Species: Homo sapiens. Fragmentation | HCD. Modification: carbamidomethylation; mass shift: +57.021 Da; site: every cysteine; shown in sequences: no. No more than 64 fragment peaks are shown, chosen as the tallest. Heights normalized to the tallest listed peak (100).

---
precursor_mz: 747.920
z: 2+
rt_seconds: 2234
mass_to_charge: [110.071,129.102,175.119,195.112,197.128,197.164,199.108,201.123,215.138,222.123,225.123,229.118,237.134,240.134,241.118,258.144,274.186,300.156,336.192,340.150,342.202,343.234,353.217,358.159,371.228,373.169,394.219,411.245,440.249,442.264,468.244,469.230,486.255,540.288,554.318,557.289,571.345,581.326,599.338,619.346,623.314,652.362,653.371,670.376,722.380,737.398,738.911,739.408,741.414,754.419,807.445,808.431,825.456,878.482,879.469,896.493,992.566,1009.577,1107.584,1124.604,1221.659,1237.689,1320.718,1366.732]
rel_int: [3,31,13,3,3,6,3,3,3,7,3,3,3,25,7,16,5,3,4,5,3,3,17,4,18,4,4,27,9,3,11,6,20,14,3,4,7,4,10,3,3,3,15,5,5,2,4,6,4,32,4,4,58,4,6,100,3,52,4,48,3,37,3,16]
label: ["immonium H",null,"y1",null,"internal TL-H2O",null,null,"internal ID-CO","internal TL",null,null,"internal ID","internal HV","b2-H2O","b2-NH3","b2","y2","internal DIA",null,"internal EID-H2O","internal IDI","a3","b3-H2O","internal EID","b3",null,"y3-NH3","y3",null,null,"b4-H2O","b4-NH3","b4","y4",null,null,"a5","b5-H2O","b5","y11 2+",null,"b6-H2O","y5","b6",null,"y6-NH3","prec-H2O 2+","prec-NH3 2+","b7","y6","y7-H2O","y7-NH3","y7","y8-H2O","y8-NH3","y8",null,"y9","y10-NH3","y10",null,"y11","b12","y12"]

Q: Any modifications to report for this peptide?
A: No.

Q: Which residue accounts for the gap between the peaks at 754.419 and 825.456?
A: Taking the difference yields 71.037, in agreement with alanine (A), residue mass 71.037.

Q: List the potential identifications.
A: KEIDIAATLEHVR (0.90)